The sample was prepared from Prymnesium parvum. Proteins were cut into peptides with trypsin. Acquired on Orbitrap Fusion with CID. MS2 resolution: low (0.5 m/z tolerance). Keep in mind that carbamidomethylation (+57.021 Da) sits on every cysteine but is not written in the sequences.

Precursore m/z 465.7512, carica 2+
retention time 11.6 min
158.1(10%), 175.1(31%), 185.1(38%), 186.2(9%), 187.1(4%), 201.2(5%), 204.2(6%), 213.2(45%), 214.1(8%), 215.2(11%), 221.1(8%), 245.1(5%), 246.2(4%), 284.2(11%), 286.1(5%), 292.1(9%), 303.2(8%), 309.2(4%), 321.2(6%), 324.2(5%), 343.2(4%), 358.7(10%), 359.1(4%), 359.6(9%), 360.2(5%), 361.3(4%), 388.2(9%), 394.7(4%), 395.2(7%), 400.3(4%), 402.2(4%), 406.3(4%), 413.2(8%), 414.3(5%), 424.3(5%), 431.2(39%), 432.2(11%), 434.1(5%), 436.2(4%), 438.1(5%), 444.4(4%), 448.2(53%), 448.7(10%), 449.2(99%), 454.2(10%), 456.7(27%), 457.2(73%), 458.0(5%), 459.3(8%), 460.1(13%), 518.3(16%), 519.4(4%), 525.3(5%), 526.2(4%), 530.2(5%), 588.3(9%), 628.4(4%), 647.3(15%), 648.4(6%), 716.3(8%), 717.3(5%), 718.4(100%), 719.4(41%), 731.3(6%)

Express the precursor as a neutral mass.
929.488 Da, where the mass equals 2 times (m/z − 1.00728).

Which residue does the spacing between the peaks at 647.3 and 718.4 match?
The gap is 71.1, which matches alanine (A), residue mass 71.0.

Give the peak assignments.
y1-NH3 at 158.1 | y1 at 175.1 | a2 at 185.1 | b2 at 213.2 | b3 at 284.2 | y2 at 303.2 | b4-H2O at 395.2 | b4 or y3-H2O at 413.2 | y3 at 431.2 | y3 iso1 at 432.2 | parent-H2O++ at 457.2 | y4 at 518.3 | y4 iso1 at 519.4 | b6 at 628.4 | y5 at 647.3 | y5 iso1 at 648.4 | y6 at 718.4 | y6 iso1 at 719.4

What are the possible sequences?
LVAESQQR
Match probability: 98%

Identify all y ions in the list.
y1, y2, y3, y4, y5 and y6.